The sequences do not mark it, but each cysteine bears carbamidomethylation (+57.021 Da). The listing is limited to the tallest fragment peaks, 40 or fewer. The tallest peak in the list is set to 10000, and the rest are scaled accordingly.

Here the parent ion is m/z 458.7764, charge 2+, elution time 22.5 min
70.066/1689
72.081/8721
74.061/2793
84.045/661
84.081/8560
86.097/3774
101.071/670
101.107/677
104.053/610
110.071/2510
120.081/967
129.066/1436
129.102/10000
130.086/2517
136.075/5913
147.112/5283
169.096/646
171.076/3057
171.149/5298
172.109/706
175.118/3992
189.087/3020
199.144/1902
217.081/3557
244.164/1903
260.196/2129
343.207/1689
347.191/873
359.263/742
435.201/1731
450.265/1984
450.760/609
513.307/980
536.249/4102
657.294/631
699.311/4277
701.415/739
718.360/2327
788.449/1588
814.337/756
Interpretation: KSVQDVLK
Confidence: 0.99
Runners-up: n/a
Modified residues: none
Chemical formula: C40H73N11O13
Calculated monoisotopic mass: 915.5389 Da
Explained intensity: 45%
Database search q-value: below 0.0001
Precursor neutral mass: 915.538 Da
Fragment assignments: 72.081 -> imm V | 84.045 -> imm Q-NH3 | 84.081 -> imm K-NH3 | 86.097 -> imm L/I | 101.071 -> imm Q | 101.107 -> a1 | 129.102 -> y1-H2O | 130.086 -> y1-NH3 | 147.112 -> y1 | 260.196 -> y2 | 359.263 -> y3 | 450.265 -> precursor-NH3(2+) | 701.415 -> y6 | 788.449 -> y7
Probable co-eluting peptide: TDYTMER/2 at m/z 458.20, with 175.118 -> y1 | 217.081 -> b2 | 435.201 -> y3 | 536.249 -> y4 | 699.311 -> y5 | 814.337 -> y6

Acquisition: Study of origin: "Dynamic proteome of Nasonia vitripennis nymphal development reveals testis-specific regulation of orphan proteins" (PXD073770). Species: Nasonia vitripennis. The proteins had been digested by trypsin. For these measurements the instrument was Q Exactive HF.